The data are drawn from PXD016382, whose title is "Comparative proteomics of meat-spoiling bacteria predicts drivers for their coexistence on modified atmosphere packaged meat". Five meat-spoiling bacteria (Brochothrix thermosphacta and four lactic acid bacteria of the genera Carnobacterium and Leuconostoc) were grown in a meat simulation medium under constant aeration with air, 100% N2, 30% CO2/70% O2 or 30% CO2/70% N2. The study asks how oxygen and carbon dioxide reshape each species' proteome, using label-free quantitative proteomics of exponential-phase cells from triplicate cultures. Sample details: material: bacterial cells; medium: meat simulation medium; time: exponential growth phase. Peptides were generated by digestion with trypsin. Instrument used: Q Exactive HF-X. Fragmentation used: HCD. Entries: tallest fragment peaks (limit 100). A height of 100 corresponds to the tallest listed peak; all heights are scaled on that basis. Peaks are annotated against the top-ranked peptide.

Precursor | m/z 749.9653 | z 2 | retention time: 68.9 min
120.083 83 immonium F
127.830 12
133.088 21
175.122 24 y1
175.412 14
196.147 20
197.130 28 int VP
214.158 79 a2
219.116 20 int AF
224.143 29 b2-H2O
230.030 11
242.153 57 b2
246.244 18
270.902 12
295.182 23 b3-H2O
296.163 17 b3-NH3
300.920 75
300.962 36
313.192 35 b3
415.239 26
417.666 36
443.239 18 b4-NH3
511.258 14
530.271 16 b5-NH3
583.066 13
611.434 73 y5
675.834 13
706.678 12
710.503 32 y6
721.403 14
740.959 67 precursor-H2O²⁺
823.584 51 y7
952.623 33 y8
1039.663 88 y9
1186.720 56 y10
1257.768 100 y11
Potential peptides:
- QIAFSEIVPLLLR (prob. 99%)
PTMs: none
Formula: C71H119N17O18
Calculated monoisotopic mass: 1497.8919 Da
Intensity explained: 73%
Backbone bonds with an ion: 8 of 12
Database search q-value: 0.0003
Precursor neutral mass: 1497.916 Da
Order not fixed by the main ion series: Q1-I2, P9-L12